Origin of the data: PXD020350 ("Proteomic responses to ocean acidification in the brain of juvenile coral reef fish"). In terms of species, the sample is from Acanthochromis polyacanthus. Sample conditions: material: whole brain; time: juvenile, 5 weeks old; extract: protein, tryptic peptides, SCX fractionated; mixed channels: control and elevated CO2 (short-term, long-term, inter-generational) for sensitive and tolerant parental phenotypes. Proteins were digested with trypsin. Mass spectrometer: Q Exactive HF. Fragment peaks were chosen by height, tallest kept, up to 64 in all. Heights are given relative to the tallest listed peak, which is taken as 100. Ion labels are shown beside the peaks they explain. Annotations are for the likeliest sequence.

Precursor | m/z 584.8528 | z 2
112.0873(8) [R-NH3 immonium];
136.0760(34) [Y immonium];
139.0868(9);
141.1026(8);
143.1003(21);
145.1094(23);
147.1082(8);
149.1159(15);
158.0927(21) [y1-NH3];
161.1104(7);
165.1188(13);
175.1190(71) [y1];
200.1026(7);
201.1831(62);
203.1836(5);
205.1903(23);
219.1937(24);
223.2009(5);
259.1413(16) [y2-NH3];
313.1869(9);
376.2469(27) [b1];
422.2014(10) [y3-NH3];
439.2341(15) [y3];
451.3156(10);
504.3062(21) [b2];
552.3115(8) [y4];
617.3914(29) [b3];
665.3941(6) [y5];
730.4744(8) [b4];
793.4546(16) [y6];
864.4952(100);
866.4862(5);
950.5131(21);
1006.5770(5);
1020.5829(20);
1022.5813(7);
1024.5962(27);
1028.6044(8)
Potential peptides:
1. (itraq8)-AQLIYTR (99%)
Modified residues: an iTRAQ 8-plex tag on the N-terminus
Formula: C46[13C]7H89N14[15N]O14
Theoretical neutral mass: 1167.6919 Da
Intensity explained: 40%